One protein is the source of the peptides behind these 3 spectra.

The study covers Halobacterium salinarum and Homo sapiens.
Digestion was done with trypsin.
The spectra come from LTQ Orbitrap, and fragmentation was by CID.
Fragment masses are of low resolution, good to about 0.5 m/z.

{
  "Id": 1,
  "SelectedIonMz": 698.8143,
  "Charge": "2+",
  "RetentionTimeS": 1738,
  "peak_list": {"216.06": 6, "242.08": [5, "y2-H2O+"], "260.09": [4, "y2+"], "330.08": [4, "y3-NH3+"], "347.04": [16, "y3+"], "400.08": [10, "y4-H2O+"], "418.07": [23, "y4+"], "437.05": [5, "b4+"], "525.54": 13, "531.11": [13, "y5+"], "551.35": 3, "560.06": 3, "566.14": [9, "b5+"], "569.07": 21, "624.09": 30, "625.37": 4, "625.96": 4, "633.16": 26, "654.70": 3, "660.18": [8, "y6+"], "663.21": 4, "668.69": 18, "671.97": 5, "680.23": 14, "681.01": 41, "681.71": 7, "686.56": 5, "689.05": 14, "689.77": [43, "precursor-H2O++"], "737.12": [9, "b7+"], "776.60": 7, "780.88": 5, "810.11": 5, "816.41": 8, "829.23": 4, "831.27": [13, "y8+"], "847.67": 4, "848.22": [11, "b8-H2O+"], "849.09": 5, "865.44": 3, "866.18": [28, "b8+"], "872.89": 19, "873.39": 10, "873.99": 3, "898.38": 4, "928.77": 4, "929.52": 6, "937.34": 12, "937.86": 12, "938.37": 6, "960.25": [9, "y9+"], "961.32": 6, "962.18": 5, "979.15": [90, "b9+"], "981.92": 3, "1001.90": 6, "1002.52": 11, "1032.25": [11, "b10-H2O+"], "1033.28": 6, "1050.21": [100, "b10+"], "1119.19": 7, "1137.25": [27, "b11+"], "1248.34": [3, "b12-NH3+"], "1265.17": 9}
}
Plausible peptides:
1. YGSEEGNEIASQL - 0.99

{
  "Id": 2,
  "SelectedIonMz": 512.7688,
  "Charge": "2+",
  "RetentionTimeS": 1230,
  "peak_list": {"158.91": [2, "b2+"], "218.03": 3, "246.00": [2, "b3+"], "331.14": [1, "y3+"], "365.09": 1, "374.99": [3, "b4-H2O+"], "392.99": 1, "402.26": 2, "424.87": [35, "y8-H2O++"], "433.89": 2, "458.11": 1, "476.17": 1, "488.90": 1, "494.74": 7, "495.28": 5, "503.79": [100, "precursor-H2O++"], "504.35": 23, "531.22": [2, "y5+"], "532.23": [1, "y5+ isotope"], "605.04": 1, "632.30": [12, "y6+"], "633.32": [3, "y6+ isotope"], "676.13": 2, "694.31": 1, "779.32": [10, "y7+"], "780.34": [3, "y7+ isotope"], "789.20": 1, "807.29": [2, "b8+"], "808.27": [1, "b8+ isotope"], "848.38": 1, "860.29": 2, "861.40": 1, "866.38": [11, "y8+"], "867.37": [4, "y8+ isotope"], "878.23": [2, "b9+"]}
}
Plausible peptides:
1. TGSFTEALAK - 0.99

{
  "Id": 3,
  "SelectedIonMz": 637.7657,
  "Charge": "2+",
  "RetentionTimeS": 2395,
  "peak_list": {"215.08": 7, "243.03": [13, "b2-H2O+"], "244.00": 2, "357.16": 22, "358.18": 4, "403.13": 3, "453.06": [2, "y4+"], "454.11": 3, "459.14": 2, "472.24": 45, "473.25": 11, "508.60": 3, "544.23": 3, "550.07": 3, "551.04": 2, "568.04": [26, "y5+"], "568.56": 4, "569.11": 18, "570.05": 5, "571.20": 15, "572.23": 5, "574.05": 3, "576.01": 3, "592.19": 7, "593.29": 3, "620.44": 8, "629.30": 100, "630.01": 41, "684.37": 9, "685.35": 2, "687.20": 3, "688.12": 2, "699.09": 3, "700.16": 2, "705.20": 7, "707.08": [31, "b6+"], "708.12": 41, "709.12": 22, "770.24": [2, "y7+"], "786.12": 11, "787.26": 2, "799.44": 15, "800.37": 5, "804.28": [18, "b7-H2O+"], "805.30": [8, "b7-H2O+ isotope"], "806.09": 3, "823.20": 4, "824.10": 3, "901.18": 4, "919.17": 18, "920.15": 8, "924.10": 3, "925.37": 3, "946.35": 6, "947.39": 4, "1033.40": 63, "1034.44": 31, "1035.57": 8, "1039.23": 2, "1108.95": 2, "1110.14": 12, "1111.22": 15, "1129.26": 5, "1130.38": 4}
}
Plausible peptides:
1. FLDEAMDTDAF - 0.95

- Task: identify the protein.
  Vitamin B12-dependent ribonucleotide reductase (nrdB2, Q9HPG8, Halobacterium salinarum).

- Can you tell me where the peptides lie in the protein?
  FLDEAMDTDAF (481-491), YGSEEGNEIASQL (544-556), TGSFTEALAK (896-905).

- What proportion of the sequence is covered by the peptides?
  34 out of 1051 residues (3%).